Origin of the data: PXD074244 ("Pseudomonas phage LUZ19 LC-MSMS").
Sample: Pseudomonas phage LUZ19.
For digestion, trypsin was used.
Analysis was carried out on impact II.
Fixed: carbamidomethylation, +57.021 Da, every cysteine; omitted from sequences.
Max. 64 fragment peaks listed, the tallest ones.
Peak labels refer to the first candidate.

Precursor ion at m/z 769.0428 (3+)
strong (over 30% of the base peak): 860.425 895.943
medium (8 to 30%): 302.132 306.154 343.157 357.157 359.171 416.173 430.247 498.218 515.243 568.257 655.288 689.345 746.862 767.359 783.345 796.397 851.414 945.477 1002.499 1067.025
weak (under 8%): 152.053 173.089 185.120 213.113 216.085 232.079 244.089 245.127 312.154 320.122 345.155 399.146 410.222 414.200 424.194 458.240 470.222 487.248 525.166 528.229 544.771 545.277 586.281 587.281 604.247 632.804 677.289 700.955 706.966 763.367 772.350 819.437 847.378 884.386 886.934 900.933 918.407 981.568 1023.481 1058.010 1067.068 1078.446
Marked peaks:
173.089	b2
302.132	b3
343.157	ENV internal
399.146	b4-NH3
410.222	y8++
414.200	AENV internal
416.173	b4
487.248	a5
498.218	b5-NH3
515.243	b5
586.281	b6
632.804	y13++
689.345	y14++
746.862	y15++
763.367	prec-NH3+++
796.397	y16++
819.437	y8
851.414	y17-H2O++
860.425	y17++
886.934	y18-H2O++
895.943	y18++
945.477	y19++
1002.499	y20++
1058.010	y21-H2O++
1067.025	y21++
Call: TAENVAQVDLGAMADATGTGTRR, probability 90%
Molecular formula: C92H157N31O36S; Monoisotopic mass: 2304.1128 Da; Mass error: -2.7 ppm; Cleavages seen: 10 of 22; Protein match: Uncharacterized protein gp29 (gp29, A9J7B2); Position in protein: 52-74; Cleavage: one end was not made by the enzyme; Order taken from the database: T1-A2, G11-D15, A16-R23